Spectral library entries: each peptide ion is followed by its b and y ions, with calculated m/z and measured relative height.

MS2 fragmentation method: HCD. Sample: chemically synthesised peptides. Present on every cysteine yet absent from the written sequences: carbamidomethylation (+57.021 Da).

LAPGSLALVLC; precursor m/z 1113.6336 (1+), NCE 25
mz 426.235 intensity 16 b5
mz 539.319 intensity 42 b6
mz 575.322 intensity 8 y5
mz 610.356 intensity 32 b7
mz 723.440 intensity 68 b8
mz 822.508 intensity 100 b9
mz 929.512 intensity 83 y9
mz 935.592 intensity 42 b10

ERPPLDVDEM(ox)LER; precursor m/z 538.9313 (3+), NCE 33
mz 175.119 intensity 17 y1
mz 209.126 intensity 1 y3++
mz 240.632 intensity 4 b4++
mz 282.644 intensity 2 y4++
mz 286.151 intensity 18 b2
mz 304.162 intensity 15 y2
mz 347.165 intensity 2 y5++
mz 354.687 intensity 2 b6++
mz 383.204 intensity 20 b3
mz 404.222 intensity 3 b7++
mz 404.679 intensity 2 y6++
mz 417.246 intensity 24 y3
mz 454.213 intensity 2 y7++
mz 461.735 intensity 2 b8++
mz 480.257 intensity 1 b4
mz 526.256 intensity 2 b9++
mz 564.281 intensity 19 y4
mz 568.269 intensity 1 y9++
mz 593.341 intensity 12 b5
mz 599.774 intensity 1 b10++
mz 616.795 intensity 1 y10++
mz 656.316 intensity 1 b11++
mz 665.321 intensity 2 y11++
mz 693.324 intensity 20 y5
mz 708.367 intensity 100 b6
mz 807.436 intensity 7 b7
mz 808.351 intensity 37 y6
mz 907.419 intensity 5 y7
mz 922.463 intensity 10 b8
mz 1022.446 intensity 6 y8
mz 1051.505 intensity 3 b9
mz 1135.530 intensity 1 y9
mz 1198.541 intensity 1 b10

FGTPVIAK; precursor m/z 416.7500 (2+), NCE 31
mz 147.113 intensity 36 y1
mz 205.097 intensity 56 b2
mz 218.150 intensity 25 y2
mz 264.181 intensity 36 y5++
mz 306.145 intensity 14 b3
mz 314.705 intensity 8 y6++
mz 331.234 intensity 35 y3
mz 430.302 intensity 17 y4
mz 527.355 intensity 100 y5
mz 628.403 intensity 23 y6
mz 685.424 intensity 69 y7